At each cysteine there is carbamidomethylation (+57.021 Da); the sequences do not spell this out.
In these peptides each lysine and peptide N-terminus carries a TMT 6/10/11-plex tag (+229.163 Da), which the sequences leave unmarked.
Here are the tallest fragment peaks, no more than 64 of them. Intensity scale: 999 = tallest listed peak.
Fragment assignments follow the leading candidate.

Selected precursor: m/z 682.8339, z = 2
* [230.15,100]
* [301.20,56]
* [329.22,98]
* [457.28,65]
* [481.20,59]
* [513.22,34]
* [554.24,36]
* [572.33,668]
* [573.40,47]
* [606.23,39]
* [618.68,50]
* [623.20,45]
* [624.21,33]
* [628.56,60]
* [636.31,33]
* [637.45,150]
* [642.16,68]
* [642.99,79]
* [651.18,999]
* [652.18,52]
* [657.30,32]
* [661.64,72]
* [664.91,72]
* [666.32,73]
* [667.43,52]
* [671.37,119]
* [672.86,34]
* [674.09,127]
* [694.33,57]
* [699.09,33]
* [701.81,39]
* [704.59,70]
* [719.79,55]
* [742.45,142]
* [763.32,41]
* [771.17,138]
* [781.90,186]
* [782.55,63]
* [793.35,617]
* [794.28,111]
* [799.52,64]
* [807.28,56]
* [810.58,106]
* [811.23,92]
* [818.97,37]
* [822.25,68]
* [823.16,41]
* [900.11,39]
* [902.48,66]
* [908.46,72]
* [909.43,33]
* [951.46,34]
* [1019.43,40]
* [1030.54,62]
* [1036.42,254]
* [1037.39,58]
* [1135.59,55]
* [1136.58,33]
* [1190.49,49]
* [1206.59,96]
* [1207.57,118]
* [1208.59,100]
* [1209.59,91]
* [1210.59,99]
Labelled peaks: y4 (623.20); y5 +A (694.33); y6 +V (793.35); y7 +D (908.46); y8 +Q (1036.42); b1 +V (329.22); b2 +Q (457.28); b3 +D (572.33); b4 +V (671.37); b5 +A (742.45); b6 +C (902.48); b7 +Q (1030.54); b8 +C (1190.49); y4-NH3 (606.23); y8-NH3 (1019.43); b3-H2O (554.24); a1 (301.20); prec-H2O++ (674.09); b3 13C (573.40); y6 13C (794.28); y7 13C (909.43); y8 13C (1037.39)
Call: VQDVACQCR (near certain, 99%)
Molecular formula: C51[13C]4H94N17[15N]O18S2
Mass error: -0.5 ppm
Share of listed intensity explained: 43%
Bonds covered: 8 of 8
Neutral mass: 1363.653 Da
Stretches of unproven order: none

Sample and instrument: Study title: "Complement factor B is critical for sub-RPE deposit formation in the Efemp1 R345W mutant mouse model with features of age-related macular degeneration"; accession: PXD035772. The sample material stems from Mus musculus. The enzyme used for digestion was trypsin. Peptides were fragmented with CID and the spectra were recorded on Orbitrap Fusion Lumos. Fragment tolerance: 0.5 m/z.